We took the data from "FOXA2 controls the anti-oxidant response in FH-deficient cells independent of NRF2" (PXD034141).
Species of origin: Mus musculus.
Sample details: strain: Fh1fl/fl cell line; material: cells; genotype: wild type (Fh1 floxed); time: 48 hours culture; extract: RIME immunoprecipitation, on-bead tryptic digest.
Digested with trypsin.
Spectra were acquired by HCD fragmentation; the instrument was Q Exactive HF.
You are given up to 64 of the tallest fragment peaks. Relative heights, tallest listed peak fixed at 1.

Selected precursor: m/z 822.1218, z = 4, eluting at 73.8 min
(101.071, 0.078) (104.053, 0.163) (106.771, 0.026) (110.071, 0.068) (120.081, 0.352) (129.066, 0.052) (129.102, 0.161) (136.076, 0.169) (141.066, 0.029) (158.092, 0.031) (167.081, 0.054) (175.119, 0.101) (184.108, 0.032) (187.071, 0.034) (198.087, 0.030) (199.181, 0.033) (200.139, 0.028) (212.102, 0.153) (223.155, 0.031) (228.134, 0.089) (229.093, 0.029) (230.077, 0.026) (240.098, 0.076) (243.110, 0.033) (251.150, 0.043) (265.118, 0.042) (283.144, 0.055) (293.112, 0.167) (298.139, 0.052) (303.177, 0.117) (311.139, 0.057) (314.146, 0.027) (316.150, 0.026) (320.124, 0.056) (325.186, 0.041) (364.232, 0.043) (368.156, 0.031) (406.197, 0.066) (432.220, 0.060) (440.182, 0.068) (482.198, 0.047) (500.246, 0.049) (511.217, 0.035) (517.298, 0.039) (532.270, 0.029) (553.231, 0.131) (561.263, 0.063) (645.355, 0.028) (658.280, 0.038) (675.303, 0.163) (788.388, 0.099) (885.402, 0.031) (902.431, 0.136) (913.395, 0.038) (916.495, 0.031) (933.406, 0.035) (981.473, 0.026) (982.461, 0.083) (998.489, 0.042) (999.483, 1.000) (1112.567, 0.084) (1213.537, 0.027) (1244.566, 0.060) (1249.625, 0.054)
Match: ADNNFNKEQQ(+0.98)N(+0.98)AFYEILNMPNLNEEQR, unlikely, 20%; ADNNFNKEQ(+0.98)QN(+0.98)AFYEILNMPNLNEEQR, unlikely, 20%; ADNNFNKEQ(+0.98)Q(+0.98)NAFYEILNMPNLNEEQR, unlikely, 5%; ADNNFNKEQ(+0.98)QNAFYEILNMPNLNEEQR selected as M+1, unlikely, 5%; something else, possible, 50%
Precursor neutral mass: 3284.458 Da
Fragment annotation, assuming the first: Imm-Q (101.071); Imm-M (104.053); Imm-F (120.081); Imm-Y (136.076); y1-17 (158.092); y1 (175.119); internal PN-28 (184.108); b2 (187.071); internal LN-28 (200.139); internal PN (212.102); internal LN (228.134); internal NN (229.093); internal DN (230.077); internal YE-28 (265.118); internal FY-28 (283.144); internal YE (293.112); y2 (303.177); internal FY (311.139); internal PNL (325.186); internal YEI (406.197); y3 (432.220); internal FYE (440.182); y8^2 (500.246); internal AFYE (511.217); y4 (561.263); y5-17 (658.280); y5 (675.303); y6 (788.388); y7-17 (885.402); y7 (902.431); b8 (933.406); y8-18 (981.473); y8-17 (982.461); y8 (999.483); y10 (1244.566)